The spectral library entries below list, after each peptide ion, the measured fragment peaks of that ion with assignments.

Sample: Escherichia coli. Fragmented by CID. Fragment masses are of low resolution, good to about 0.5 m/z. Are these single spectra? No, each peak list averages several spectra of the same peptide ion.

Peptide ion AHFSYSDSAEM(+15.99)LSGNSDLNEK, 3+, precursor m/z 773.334
> 876.4(999) (y8)
> 963.5(886) (y9)
> 722.0(644) (b13++)
> 964.6(644) (y9 M+1)
> 877.4(540) (y8 M+1)
> 712.8(464) (y13++ or b13-H2O++)
> 622.0(377) (b11++)
> 965.5(350)
> 705.5(324) (y6)
> 678.6(319) (b12++)
> 746.5(280)
> 946.4(277) (y9-NH3)
> 1086.6(254) (b20++)
> 807.7(241)
> 819.4(228) (y7)
> 669.6(225)
> 859.5(220)
> 741.6(217)
> 956.1(216) (b18-H2O++)
> 1022.0(206) (b19++)
> 851.1(198) (b16++)
> 618.3(189) (y5)
> 1077.7(185)
> 966.4(179)
> 947.6(178) (y9-NH3 M+1)
> 1095.4(175) (b10)
> 613.0(172)
> 612.1(160)
> 1023.1(159)
> 664.1(158)
> 1096.4(149) (b10 M+1)
> 603.5(147)
> 1076.5(143) (y10)
> 857.0(139) (y16++)
> 808.2(138)
> 732.3(136)
> 1087.4(136)
> 646.4(135)
> 945.5(128)
> 703.8(127)
> 908.6(121) (b17++)
> 740.4(120)
> 1046.9(120)
> 390.3(116) (y3)
> 1242.5(116) (b11)
> 722.7(114)
> 706.5(111) (y6 M+1)
> 860.5(108)
> 733.4(106)
> 689.8(106)
> 660.5(105)
> 737.1(103)
> 539.1(103)
> 713.7(100)
> 606.3(99) (b5)
> 820.5(97) (y7 M+1)
> 1078.6(97)
> 558.4(97)
> 656.0(97)
> 665.0(95)
> 699.0(93)
> 878.4(92)
> 1055.4(92) (y19++)
> 967.3(91)
ID confidence: 99%

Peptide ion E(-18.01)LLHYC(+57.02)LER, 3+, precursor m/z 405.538
> 439.4(999) (y6++)
> 370.9(431) (y5++)
> 417.3(299) (y3)
> 386.0(275)
> 495.9(273) (y7++)
> 475.2(190) (b4)
> 304.3(170) (y2)
> 515.5(144)
> 387.3(128)
> 655.4(100)
> 388.1(84)
> 360.1(76)
> 798.4(68) (b6)
> 338.3(65) (b3)
> 328.4(52)
> 456.3(47) (b7++)
> 418.4(42) (y3 M+1)
> 354.5(41)
> 440.4(39)
> 362.2(37)
> 289.3(36) (y4++)
> 359.1(36)
> 361.1(36)
> 389.1(34)
> 197.2(32) (a2)
> 638.4(30) (b5)
> 225.1(29) (b2)
> 476.3(29) (b4 M+1)
> 656.5(27)
> 331.1(27)
> 305.1(26)
> 358.1(26)
> 310.3(25) (a3)
> 799.4(21) (b6 M+1)
> 363.0(21)
> 371.7(21)
> 395.1(20)
> 577.4(20)
> 345.3(19)
> 707.4(18)
> 209.2(17)
> 375.5(17)
> 369.1(16)
> 396.1(16)
> 430.4(16)
> 175.1(15)
> 332.3(15)
> 329.2(15)
> 442.4(15)
> 296.3(15)
> 497.1(14)
> 410.9(14)
> 364.9(14)
> 363.9(13)
> 344.2(13)
> 382.5(12)
> 380.5(12)
> 286.3(12)
> 349.1(12)
> 342.3(12)
> 348.2(12)
> 288.3(11)
> 325.3(11)
> 205.1(11)
ID confidence: 99%